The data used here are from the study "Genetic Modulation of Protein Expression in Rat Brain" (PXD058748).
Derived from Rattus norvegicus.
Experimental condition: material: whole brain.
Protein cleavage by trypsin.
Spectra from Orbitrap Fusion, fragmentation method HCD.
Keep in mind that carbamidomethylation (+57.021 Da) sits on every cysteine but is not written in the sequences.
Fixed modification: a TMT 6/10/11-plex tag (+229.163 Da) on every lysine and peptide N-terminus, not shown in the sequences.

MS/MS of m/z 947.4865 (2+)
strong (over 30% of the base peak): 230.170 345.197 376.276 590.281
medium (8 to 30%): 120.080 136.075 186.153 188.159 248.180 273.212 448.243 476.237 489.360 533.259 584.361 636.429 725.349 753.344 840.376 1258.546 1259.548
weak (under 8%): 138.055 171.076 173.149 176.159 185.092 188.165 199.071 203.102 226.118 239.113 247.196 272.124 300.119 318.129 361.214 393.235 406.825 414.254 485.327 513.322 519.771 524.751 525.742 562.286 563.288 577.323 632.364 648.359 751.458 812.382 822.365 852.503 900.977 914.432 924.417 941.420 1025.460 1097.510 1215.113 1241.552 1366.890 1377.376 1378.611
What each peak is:
  376.276 y1
  489.360 y2
  636.429 y3
  751.458 y4
  852.503 y5
  345.197 b1
  476.237 b2
  533.259 b3
  590.281 b4
  753.344 b5
  840.376 b6
  941.420 b7
  1258.546 b10
  822.365 b6-H2O
  448.243 a2
  562.286 a4
  725.349 a5
  812.382 a6
  185.092 int. TT-H2O
  203.102 int. TT
  300.119 int. TTD-H2O
  318.129 int. TTD
  120.080 imm(F)
  136.075 imm(Y)
  230.170 cleaved tag
  1259.548 b10 13C
Best candidate: DMGGYSTTTDFIK
Match probability: 99%
Monoisotopic mass: 1892.9596 Da
Explained intensity: 71%
Bond coverage: 12 of 12
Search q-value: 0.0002
Order not fixed by the main ion series: none